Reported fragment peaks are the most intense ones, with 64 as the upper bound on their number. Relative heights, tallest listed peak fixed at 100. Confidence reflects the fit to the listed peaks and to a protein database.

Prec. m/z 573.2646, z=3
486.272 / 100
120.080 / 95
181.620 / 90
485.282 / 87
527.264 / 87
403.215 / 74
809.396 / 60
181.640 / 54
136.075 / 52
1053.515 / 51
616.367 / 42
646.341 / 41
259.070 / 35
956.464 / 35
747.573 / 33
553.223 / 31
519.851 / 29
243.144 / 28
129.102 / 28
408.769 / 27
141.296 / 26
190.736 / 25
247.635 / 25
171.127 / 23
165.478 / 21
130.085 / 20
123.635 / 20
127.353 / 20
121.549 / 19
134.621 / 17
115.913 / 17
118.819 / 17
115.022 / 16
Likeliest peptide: QM[+15.9949]QNFPFYDKPMR, 90%
Chemical formula: C77H112N20O21S2
Theoretical neutral mass: 1716.7752 Da
Mass error: -1.9 ppm
Cleavages seen: 5 of 12
Observed mass: 1716.772 Da
Residues the ladder does not order: Q1-F5, D9-K10, P11-R13
Marked peaks: 120.080 = immonium F, 136.075 = immonium Y, 259.070 = b2-NH3, 403.215 = y3, 527.264 = y8++, 646.341 = y5, 809.396 = y6, 956.464 = y7, 1053.515 = y8

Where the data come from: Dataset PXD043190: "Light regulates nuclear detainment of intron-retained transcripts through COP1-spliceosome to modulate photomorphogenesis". The sample under study is from Arabidopsis thaliana. The sample: genotype: DCS2 overexpression (YFP tag); treatment: immunoprecipitation bait DCS2 (YFP tag). The digesting enzyme was trypsin. The instrument in this experiment was Orbitrap Fusion; ions were fragmented by HCD.